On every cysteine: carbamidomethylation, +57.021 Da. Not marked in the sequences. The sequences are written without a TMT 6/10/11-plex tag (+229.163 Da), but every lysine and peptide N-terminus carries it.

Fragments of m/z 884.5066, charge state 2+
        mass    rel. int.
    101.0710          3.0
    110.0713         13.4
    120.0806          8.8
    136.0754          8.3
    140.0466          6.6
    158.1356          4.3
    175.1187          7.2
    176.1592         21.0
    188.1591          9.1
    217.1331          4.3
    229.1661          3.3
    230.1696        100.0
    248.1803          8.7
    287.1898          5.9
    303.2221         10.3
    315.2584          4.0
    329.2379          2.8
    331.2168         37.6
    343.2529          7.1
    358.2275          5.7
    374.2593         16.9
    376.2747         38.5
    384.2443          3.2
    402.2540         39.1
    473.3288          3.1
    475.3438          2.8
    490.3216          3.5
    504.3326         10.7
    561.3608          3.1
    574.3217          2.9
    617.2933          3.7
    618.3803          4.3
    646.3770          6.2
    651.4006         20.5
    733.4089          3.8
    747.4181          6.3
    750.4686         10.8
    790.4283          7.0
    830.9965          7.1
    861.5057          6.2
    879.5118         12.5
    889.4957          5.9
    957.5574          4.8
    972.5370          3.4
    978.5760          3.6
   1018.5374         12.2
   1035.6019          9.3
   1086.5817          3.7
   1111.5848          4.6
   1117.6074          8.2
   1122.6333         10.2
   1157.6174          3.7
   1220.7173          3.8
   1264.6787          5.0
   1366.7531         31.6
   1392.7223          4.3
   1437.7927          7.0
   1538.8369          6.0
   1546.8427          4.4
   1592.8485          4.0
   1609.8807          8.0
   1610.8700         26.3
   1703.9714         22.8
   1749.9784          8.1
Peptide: TAPFSGVEVFQK [very high, 99%]
Modified residues: only the fixed ones
Formula: C77[13C]8H132N16[15N]2O22
Calculated monoisotopic mass: 1766.9973 Da
Precursor error: +0.8 ppm
Explained intensity: 64%
Taxon: Nematostella vectensis
Precursor neutral mass: 1766.999 Da
Ions assigned:
* 101.0710 = imm(Q)
* 120.0806 = imm(F)
* 230.1696 = whole tag
* 303.2221 = a1
* 331.2168 = b1
* 374.2593 = a2
* 376.2747 = y1
* 384.2443 = b2-H2O
* 402.2540 = b2
* 504.3326 = y2
* 617.2933 = internal-PFSGVE
* 618.3803 = a4
* 646.3770 = b4
* 651.4006 = y3
* 733.4089 = b5
* 750.4686 = y4
* 790.4283 = b6
* 861.5057 = y5-H2O
* 879.5118 = y5
* 889.4957 = b7
* 978.5760 = y6
* 1018.5374 = b8
* 1035.6019 = y7
* 1117.6074 = b9
* 1122.6333 = y8
* 1264.6787 = b10
* 1366.7531 = y10
* 1392.7223 = b11
* 1437.7927 = y11

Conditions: Sample origin: Nematostella vectensis. enzyme=trypsin. Acquisition instrument: Q Exactive.